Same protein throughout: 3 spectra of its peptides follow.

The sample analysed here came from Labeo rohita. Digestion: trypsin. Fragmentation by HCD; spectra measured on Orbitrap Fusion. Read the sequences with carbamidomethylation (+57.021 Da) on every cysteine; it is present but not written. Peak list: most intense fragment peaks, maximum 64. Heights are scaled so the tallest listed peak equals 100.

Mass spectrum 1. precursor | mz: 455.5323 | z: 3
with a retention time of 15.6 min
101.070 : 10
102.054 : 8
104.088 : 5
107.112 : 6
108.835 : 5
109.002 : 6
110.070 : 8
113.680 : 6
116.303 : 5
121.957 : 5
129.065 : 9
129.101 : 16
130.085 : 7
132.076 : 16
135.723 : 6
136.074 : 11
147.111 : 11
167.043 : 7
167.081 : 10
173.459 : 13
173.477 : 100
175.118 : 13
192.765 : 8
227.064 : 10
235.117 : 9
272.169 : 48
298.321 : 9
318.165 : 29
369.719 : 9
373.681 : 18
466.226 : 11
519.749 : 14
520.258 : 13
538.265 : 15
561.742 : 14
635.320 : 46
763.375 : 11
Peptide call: NQDEDQPHEPR (confidence 99%)
Fragment ions: Q immonium = 101.070, E immonium = 102.054, H immonium = 110.070, y1 = 175.118, y2 = 272.169, y5++ = 318.165, y6-NH3++ = 373.681, y4-H2O = 520.258, y4 = 538.265, y9++ = 561.742, y5 = 635.320, y6 = 763.375

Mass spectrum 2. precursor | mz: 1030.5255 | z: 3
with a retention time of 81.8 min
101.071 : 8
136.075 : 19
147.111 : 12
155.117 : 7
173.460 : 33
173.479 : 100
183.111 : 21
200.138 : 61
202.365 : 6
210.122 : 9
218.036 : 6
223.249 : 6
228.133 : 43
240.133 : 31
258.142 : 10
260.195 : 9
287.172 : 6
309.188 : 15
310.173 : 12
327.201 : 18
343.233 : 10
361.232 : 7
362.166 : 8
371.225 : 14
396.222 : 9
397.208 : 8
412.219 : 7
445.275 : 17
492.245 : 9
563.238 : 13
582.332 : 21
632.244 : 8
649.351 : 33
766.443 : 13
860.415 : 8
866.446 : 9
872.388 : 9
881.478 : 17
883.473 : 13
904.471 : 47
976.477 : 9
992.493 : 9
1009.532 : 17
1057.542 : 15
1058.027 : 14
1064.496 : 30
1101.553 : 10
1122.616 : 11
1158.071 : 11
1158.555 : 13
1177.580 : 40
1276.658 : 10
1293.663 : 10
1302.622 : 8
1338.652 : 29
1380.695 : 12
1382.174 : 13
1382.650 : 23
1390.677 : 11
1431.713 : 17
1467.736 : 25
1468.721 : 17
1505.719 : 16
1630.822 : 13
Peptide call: QVVSPTYNSPICLYSSGNIQDALHGQLK (confidence 90%)
Fragment ions: a1 = 101.071, Y immonium = 136.075, y1 = 147.111, a2 = 200.138, b2-H2O = 210.122, b2 = 228.133, y2 = 260.195, b3-H2O = 309.188, b3-NH3 = 310.173, b3 = 327.201, internal PTY = 362.166, y3-NH3 = 371.225, b4-H2O = 396.222, b4-NH3 = 397.208, internal NSPI = 412.219, y4 = 445.275, y5 = 582.332, y7 = 766.443, y8 = 881.478, b9 = 976.477, y9-NH3 = 992.493, y9 = 1009.532, y19++ = 1057.542, y10 = 1122.616, y21++ = 1158.071, y12-NH3 = 1276.658, y12 = 1293.663, y24++ = 1338.652, y13 = 1380.695, y25++ = 1382.174, y26++ = 1431.713, y14 = 1467.736, y15 = 1630.822
Apparently also in the isolation window: GTVLLADNVICPGTPEYLK (2+, m/z 1030.54): b3 = 258.142, y5 = 649.351, y8 = 904.471, y9 = 1064.496, y10 = 1177.580, y13 = 1505.719

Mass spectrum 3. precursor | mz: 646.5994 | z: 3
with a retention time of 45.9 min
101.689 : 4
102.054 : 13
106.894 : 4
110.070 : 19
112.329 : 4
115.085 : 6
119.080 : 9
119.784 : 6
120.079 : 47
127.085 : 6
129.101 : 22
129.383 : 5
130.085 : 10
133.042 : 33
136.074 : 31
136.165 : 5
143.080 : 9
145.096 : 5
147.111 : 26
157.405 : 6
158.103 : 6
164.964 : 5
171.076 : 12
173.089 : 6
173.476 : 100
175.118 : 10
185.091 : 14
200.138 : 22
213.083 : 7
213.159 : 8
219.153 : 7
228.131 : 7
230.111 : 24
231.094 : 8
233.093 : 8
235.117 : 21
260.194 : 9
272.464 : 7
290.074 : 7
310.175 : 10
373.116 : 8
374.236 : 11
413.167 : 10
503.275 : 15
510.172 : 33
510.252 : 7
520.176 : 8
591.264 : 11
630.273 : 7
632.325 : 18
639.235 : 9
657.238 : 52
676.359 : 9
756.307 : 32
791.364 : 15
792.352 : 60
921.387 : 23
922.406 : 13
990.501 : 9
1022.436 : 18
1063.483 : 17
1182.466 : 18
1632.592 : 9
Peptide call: HPDCFVCTECEENLK (confidence 99%)
Fragment ions: E immonium = 102.054, H immonium = 110.070, F immonium = 120.079, y1-H2O = 129.101, y1-NH3 = 130.085, C(cam) immonium = 133.042, y1 = 147.111, internal PD-CO = 185.091, internal NL-CO = 200.138, internal PD = 213.083, internal NL = 228.131, internal TE = 231.094, b2 = 235.117, y2 = 260.194, internal PDC = 373.116, y3 = 374.236, y4 = 503.275, b4 = 510.172, y5 = 632.325, b5 = 657.238, b6 = 756.307, y6 = 792.352, y7 = 921.387, y8 = 1022.436, y9 = 1182.466

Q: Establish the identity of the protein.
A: PDZ and LIM domain protein 3 (ROHU_021424, A0A498MUC4).

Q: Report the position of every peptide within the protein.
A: QVVSPTYNSPICLYSSGNIQDALHGQLK (1233-1260), NQDEDQPHEPR (1288-1298), HPDCFVCTECEENLK (1363-1377).

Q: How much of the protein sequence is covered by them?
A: Of the 1406 residues in the protein, the peptides cover 54, or 4%.